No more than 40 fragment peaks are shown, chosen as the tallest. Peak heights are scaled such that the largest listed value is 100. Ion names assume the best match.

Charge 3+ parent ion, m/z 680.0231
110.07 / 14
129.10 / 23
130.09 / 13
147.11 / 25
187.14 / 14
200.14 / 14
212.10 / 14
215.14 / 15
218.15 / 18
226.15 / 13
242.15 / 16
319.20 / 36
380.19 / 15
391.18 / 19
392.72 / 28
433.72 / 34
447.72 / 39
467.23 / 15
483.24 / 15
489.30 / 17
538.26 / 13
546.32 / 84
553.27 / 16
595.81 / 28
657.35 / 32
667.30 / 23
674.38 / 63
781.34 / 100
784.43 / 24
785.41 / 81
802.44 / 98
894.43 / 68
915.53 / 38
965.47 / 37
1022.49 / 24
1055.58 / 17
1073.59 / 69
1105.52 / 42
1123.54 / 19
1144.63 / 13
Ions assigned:
- b7, 781.34
- y8, 802.44
- y6, 546.32
- y8-NH3, 785.41
- y11, 1073.59
- b8, 894.43
- y7, 674.38
- b11-H2O, 1105.52
- b8++, 447.72
- y9, 915.53
- b9, 965.47
- y3, 319.20
- y7-NH3, 657.35
- y8-H2O++, 392.72
- y1, 147.11
- b10, 1022.49
- y8-H2O, 784.43
- b6, 667.30
- y1-H2O, 129.10
- b11, 1123.54
- b7++, 391.18
- y2, 218.15
- y5, 489.30
- y11-H2O, 1055.58
- b11-H2O++, 553.27
- internal-IQ, 242.15
- b9++, 483.24
- b4, 467.23
- b3, 380.19
- a2, 215.14
- Imm-H, 110.07
- y2-H2O, 200.14
- y1-NH3, 130.09
- y12, 1144.63
- b5, 538.26
Call: LEHSAENLAGTIQQGGLTAK - high, 99%
Molecular formula: C86H144N26O31; Monoisotopic mass: 2037.0491 Da; Mass error: -0.8 ppm; Matched intensity: 92%; Backbone bonds with an ion: 16 of 19; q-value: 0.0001; Source protein: DUF7798 domain-containing protein (AXG93_2651s1210, A0A176WKM9); Taxon: Marchantia polymorpha

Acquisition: The sample material stems from Marchantia polymorpha. Sample conditions: run type: fraction series; material: thallus with rhizoids; pooled conditions: Tak-1, Tak-2, Mpfer-1, Mpmri-1; extract: strong cation exchange fractionation; fraction: SCX fraction 7. Proteins were proteolysed with trypsin. Spectra were recorded on Q Exactive Plus using HCD fragmentation.